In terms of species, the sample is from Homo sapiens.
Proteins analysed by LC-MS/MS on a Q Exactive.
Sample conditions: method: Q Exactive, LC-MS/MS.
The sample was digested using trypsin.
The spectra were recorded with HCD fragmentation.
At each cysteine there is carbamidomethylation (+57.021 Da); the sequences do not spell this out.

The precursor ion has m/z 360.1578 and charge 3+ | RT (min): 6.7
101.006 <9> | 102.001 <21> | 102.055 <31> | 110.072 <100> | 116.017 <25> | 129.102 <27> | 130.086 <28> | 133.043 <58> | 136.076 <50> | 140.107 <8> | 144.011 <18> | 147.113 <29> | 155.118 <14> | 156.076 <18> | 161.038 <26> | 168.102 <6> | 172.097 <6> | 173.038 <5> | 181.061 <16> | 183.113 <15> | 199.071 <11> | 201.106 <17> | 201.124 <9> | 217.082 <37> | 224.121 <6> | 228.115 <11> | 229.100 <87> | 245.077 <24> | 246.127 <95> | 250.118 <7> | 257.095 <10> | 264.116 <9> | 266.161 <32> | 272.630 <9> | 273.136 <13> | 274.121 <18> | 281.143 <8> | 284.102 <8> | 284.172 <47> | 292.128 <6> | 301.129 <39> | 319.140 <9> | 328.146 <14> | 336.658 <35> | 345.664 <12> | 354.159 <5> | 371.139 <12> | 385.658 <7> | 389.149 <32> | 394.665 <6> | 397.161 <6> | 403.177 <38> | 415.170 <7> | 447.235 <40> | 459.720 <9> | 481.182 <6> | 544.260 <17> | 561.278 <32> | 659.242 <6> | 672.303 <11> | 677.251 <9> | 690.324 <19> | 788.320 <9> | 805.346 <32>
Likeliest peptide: CLDENYHK
Estimated confidence: 0.99
PTMs: only the fixed ones
Chemical formula: C45H67N13O16S
Calculated mass: 1077.4549 Da
Precursor mass error: -3.1 ppm
Backbone bonds with an ion: 7 of 7
Source protein: Homogentisate 1,2-dioxygenase (HGD, Q93099)
Residues: 418-425
Observed mass: 1077.452 Da
Explained peaks: 110.072 [immonium H], 246.127 [a2], 133.043 [a1], 136.076 [immonium Y], 284.172 [y2], 447.235 [y3], 301.129 [int YH], 403.177 [y6++], 217.082 [int DE-CO], 336.658 [y5-H2O++], 561.278 [y4], 805.346 [y6], 389.149 [b3], 266.161 [y2-H2O], 102.055 [immonium E], 147.113 [y1], 130.086 [y1-NH3], 129.102 [y1-H2O], 245.077 [int DE], 690.324 [y5], 274.121 [b2], 273.136 [int YH-CO], 345.664 [y5++], 371.139 [b3-H2O], 672.303 [y5-H2O], 459.720 [y7++], 788.320 [y6-NH3], 272.630 [y4-NH3++], 281.143 [y4++], 415.170 [int NYH], 394.665 [y6-NH3++], 224.121 [y3++], 354.159 [p-H2O+++]